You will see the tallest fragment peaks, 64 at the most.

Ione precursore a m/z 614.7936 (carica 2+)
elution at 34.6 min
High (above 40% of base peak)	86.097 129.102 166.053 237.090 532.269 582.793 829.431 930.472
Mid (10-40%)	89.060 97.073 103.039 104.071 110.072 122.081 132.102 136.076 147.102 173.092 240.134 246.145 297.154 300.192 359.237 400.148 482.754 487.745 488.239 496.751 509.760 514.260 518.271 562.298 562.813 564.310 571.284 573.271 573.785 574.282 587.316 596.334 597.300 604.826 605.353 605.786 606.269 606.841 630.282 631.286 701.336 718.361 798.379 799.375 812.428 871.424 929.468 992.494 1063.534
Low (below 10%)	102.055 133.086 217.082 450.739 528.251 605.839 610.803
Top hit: REWTQKYAM[Oxidation] (confidence 99%)
Modified residues: oxidation on M9
Elemental formula: C54H81N15O16S
Calculated monoisotopic mass: 1227.5706 Da
Bonds covered: 4 of 8
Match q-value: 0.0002
Precursor neutral mass: 1227.573 Da
Annotation:
* 102.06 = immonium E
* 136.08 = immonium Y
* 166.05 = y1
* 173.09 = y2-CH4SO
* 237.09 = y2
* 487.75 = b7-H2O^2
* 488.24 = b7-NH3^2
* 496.75 = b7^2
* 528.25 = y4
* 532.27 = b8^2
* 582.79 = p-CH4SO^2
* 605.79 = p-H2O^2
* 701.34 = b5
* 829.43 = b6
* 992.49 = b7
* 1063.53 = b8

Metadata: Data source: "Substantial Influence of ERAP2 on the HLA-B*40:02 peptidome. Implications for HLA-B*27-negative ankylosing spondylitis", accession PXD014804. The analysed material came from Homo sapiens. The sample: strain: HMy2.C1R transfected with HLA-B*40:02; material: B lymphoblastoid cells; extract: HLA class I-bound peptides (W6/32 immunoaffinity, acid elution). Peptides analyzed as is, no protease digest. Mass spectrometer: Q Exactive. Fragmentation method: HCD.